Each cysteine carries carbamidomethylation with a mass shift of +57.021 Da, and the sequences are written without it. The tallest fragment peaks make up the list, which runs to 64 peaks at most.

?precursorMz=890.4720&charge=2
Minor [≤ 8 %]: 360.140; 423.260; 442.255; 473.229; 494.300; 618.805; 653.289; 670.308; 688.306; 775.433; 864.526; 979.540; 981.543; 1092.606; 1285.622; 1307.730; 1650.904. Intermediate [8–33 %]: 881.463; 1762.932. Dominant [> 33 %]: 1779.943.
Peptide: ETELNTLDKLEAYIK [99%]
Mods: none
Molecular formula: C79H130N18O28
Calculated mass: 1778.9302 Da
Mass error: -0.4 ppm
Matched intensity: 84%
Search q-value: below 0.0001
Species: Flavobacterium johnsoniae
Neutral mass: 1778.929 Da
Stretches of unproven order: N5-T6, K9-E11, Y13-K15
Peaks accounted for: 423.260 y(3) +YIK | 494.300 y(4) +A | 864.526 y(7) +KLE | 979.540 y(8) +D | 1307.730 y(11) +NTL | 775.433 y(13)^2 +EL | 1650.904 y(14) +T | 360.140 b(3) +ETE | 473.229 b(4) +L | 688.306 b(6) +NT | 670.308 b(6)-H2O | 881.463 p-H2O^2 | 1779.943 p

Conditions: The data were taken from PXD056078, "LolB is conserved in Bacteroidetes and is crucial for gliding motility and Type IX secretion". The sample analysed here came from Flavobacterium johnsoniae. Proteolysis was carried out with trypsin. Instrument = timsTOF Pro.